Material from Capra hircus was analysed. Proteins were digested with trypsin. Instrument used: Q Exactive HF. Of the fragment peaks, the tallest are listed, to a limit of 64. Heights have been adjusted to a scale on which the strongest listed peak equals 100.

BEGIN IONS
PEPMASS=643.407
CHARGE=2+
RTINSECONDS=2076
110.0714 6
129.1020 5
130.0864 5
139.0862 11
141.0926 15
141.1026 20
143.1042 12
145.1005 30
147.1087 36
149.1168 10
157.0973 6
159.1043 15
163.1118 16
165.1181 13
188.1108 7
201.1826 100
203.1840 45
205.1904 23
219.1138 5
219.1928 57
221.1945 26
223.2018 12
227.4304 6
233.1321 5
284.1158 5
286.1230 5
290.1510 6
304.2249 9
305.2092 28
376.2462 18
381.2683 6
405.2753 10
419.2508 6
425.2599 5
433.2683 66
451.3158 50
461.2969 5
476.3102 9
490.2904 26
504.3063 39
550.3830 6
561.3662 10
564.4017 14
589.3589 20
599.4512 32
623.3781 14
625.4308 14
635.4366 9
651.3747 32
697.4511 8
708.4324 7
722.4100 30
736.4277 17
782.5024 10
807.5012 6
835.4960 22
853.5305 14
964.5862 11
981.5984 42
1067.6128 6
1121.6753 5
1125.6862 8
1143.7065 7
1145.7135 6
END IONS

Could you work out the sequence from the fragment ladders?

The 2+ precursor at m/z 643.407 corresponds to a neutral mass of 1284.799 Da.

y ions: C-terminus first, starting mass water plus a proton (19.018):
y1 451.3158: +432.2980 = K(+304.21)
y2 564.4017: +113.0859 = L/I
y3 635.4366: +71.0349 = A
y4 782.5024: +147.0658 = F
Gap between the last y ion and the whole peptide (MH+): 503.30 = maybe A + Q, after taking off the terminal +304.21; order not shown

b ions read from the N-terminal end; the starting point is a proton (1.007):
b1 376.2462: +375.2389 = A with the terminal +304.21
b2 433.2683: +57.0221 = G
b3 504.3063: +71.0380 = A
b4 651.3747: +147.0684 = F
b5 722.4100: +71.0353 = A
b6 835.4960: +113.0860 = L/I
The last b ion falls 432.30 short of MH+ minus water, which corresponds to K(+304.21)

The peptide [iTRAQ8plex]-AGAFALK[iTRAQ8plex] is the match, with a theoretical mass of 1284.802 Da. Telling L from I takes more than these masses.

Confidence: very high, 99%
Marked peaks: 451.3158 is y1; 564.4017 is y2; 635.4366 is y3; 782.5024 is y4; 376.2462 is b1; 433.2683 is b2; 504.3063 is b3; 651.3747 is b4; 722.4100 is b5; 835.4960 is b6; 405.2753 is a2; 476.3102 is a3; 623.3781 is a4; 807.5012 is a6; 290.1510 is int AFA; 305.2092 is cleaved tag